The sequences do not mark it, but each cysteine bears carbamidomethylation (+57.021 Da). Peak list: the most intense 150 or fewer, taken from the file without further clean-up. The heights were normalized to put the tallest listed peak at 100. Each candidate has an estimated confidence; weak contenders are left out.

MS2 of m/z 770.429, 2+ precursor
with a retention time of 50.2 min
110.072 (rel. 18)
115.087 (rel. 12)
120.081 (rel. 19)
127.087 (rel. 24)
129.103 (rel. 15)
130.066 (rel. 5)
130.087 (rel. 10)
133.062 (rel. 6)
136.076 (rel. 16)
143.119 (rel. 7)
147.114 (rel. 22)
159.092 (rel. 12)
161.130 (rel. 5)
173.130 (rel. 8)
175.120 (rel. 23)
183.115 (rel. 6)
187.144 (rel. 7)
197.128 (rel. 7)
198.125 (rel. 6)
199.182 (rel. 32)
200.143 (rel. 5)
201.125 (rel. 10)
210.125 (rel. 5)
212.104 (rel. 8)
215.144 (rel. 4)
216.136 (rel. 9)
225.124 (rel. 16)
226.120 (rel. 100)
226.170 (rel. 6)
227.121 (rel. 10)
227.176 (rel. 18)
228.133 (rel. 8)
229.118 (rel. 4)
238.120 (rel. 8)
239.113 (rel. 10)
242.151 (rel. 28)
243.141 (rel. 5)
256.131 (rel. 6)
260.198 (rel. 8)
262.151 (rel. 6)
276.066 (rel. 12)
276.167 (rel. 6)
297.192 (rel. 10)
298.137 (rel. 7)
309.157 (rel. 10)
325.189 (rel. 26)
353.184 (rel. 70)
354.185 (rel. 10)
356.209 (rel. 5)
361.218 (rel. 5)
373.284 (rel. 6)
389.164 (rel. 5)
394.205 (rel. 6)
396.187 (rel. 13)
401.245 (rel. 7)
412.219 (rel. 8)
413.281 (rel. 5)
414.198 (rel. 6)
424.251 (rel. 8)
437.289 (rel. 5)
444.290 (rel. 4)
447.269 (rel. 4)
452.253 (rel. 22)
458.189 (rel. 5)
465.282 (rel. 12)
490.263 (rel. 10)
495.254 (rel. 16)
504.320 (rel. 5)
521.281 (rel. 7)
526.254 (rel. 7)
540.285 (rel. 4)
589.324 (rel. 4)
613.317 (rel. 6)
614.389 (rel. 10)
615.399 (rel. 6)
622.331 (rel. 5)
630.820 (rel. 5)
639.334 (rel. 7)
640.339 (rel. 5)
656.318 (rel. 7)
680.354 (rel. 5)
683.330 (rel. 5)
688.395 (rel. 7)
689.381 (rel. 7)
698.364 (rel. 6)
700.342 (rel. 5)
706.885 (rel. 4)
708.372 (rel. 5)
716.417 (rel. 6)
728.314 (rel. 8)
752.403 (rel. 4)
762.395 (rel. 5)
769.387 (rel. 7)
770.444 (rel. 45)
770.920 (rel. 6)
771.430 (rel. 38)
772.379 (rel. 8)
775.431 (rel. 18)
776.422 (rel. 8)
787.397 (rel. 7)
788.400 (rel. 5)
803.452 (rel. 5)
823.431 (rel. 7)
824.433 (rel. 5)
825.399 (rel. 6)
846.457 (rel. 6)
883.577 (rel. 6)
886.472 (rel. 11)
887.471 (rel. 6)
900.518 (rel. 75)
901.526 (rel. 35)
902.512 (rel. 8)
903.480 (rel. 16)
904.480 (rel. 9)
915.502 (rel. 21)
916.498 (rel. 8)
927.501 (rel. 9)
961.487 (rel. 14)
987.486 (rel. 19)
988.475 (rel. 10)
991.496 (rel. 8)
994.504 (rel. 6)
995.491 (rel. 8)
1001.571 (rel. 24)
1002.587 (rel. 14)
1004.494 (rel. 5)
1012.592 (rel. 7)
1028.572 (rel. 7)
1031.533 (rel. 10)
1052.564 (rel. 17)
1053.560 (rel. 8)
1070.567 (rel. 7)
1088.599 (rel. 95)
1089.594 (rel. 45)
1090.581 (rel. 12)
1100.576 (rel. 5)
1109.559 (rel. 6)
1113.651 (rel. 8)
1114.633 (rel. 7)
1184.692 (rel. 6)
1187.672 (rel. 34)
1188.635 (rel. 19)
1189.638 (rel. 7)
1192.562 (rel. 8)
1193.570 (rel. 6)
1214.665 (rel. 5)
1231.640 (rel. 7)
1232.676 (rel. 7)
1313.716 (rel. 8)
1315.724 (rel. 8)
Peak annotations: 175.120 = y1, 262.151 = y2, 361.218 = y3, 490.263 = y4, 589.324 = y5, 900.518 = y8, 1001.571 = y9, 1088.599 = y10, 1187.672 = y11, 1315.724 = y12, 706.885 = y13(2+), 225.124 = b2, 353.184 = b3, 452.253 = b4, 521.281 = b5-H2O, 622.331 = b6-H2O, 197.128 = a2, 325.189 = a3, 412.219 = PQVS internal, 354.185 = b3 13C, 901.526 = y8 13C, 1089.594 = y10 13C
Candidates, best first:
#1 (fo)-VPQVSTPTLVEVSR	good
Modified residues: formylation on the N-terminus
Elemental formula: C67H114N18O23
Bonds covered: 11 of 13
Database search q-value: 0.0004
Stretches of unproven order: P7-L9

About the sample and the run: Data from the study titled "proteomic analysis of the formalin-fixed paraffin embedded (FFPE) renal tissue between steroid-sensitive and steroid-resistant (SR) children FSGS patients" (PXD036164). The sample was prepared from Homo sapiens. Sample conditions: material: kidney biopsy, formalin-fixed paraffin-embedded; clinical group: focal segmental glomerulosclerosis (children). Digestion protease: trypsin. Peptides were fragmented with HCD and the spectra were recorded on Q Exactive HF.